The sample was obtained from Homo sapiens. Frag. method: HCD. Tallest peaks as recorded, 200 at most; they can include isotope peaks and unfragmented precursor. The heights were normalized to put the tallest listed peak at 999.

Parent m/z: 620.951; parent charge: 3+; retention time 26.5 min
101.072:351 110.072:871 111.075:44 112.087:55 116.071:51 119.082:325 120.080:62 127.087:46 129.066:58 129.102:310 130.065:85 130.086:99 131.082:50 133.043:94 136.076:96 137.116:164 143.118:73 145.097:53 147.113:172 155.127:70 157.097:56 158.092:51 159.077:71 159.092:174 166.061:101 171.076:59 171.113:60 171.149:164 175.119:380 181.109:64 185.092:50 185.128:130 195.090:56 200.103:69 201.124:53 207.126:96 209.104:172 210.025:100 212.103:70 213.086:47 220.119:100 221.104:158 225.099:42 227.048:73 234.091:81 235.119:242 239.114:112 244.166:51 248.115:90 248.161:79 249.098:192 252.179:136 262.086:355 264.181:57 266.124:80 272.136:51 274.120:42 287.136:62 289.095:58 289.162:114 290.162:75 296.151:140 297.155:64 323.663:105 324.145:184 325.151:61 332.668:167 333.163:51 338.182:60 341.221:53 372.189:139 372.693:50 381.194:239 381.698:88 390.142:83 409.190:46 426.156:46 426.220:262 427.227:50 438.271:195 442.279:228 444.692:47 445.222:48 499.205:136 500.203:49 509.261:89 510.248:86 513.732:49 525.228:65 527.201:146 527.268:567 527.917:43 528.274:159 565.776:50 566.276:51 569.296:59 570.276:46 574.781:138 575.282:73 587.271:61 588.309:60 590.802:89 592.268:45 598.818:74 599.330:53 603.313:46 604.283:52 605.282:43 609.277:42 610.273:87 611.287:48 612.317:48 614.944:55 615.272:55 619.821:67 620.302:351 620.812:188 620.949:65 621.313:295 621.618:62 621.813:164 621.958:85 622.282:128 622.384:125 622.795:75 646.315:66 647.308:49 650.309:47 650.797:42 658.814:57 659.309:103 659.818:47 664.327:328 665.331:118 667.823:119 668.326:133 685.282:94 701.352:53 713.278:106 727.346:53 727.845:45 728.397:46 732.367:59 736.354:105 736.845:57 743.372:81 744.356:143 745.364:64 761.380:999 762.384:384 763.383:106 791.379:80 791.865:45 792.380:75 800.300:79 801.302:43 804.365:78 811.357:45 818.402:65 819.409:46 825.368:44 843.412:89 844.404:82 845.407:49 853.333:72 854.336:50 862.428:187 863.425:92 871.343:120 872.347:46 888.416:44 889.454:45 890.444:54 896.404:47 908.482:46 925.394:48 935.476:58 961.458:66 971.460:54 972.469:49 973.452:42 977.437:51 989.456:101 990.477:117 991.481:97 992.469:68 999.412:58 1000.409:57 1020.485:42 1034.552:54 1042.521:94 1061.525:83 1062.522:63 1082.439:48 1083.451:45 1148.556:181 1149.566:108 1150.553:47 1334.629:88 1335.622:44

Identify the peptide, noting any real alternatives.
TC[+57.0215]QHWSAQTPHTHNR (near certain)

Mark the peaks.
| m/z | ion |
|---|---|
| 101.072 | imm(Q) |
| 110.072 | imm(H) |
| 111.075 | imm(H) 13C |
| 112.087 | imm(R-17) |
| 131.082 | internal SA-28 |
| 133.043 | imm(C(cam)) |
| 158.092 | y1-17 |
| 159.077 | internal SA |
| 159.092 | imm(W) |
| 175.119 | y1 |
| 200.103 | internal AQ |
| 207.126 | internal PH-28 |
| 221.104 | internal HT-18 |
| 234.091 | a2 |
| 235.119 | internal PH |
| 239.114 | internal HT |
| 262.086 | b2 |
| 266.124 | internal QH |
| 272.136 | y2-17 |
| 274.120 | internal WS |
| 287.136 | internal SAQ |
| 289.095 | internal C[+57.0215]Q |
| 289.162 | y2 |
| 296.151 | internal HW-28 |
| 297.155 | internal HW-28 13C |
| 323.663 | y5-18^2 |
| 324.145 | internal HW |
| 325.151 | internal HW 13C |
| 332.668 | y5^2 |
| 372.189 | y6-18^2 |
| 372.693 | y6-18^2 13C |
| 381.194 | y6^2 |
| 381.698 | y6^2 13C |
| 390.142 | b3 |
| 409.190 | y3-17 |
| 426.156 | internal C[+57.0215]QH |
| 426.220 | y3 |
| 427.227 | y3 13C |
| 499.205 | a4 |
| 509.261 | y4-18 |
| 510.248 | y4-17 |
| 527.201 | b4 |
| 527.268 | y4 |
| 528.274 | y4 13C |
| 565.776 | y10-18^2 |
| 566.276 | y10-18^2 13C |
| 574.781 | y10^2 |
| 575.282 | y10^2 13C |
| 587.271 | internal PHTHN |
| 614.944 | parent-18^3 |
| 620.949 | parent^3 |
| 646.315 | y5-18 |
| 647.308 | y5-17 |
| 658.814 | y11-18^2 |
| 659.309 | y11-17^2 |
| 664.327 | y5 |
| 665.331 | y5 13C |
| 667.823 | y11^2 |
| 668.326 | y11^2 13C |
| 713.278 | b5 |
| 727.346 | y12-18^2 |
| 727.845 | y12-18^2 13C |
| 736.354 | y12^2 |
| 743.372 | y6-18 |
| 744.356 | y6-17 |
| 745.364 | y6-17 13C |
| 761.380 | y6 |
| 762.384 | y6 13C |
| 763.383 | y6 13C2 |
| 791.379 | y13-18^2 |
| 791.865 | y13-17^2 |
| 853.333 | b7-18 |
| 854.336 | b7-18 13C |
| 862.428 | y7 |
| 863.425 | y7 13C |
| 871.343 | b7 |
| 872.347 | b7 13C |
| 973.452 | y8-17 |
| 990.477 | y8 |
| 991.481 | y8 13C |
| 999.412 | b8 |
| 1000.409 | b8 13C |
| 1061.525 | y9 |
| 1062.522 | y9 13C |
| 1082.439 | b9-18 |
| 1083.451 | b9-18 13C |
| 1148.556 | y10 |
| 1149.566 | y10 13C |
| 1334.629 | y11 |
| 1335.622 | y11 13C |

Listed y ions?
y1, y2, y3, y4, y5, y6, y7, y8, y9, y10, y11 and y12.

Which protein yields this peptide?
Plasminogen (PLG, P00747), residues 295 to 309.

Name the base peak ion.
The signal at m/z 761.380 corresponds to y6, namely the last 6 residues (PHTHNR), charge 1+.

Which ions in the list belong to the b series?
b2, b3, b4, b5, b7 and b8.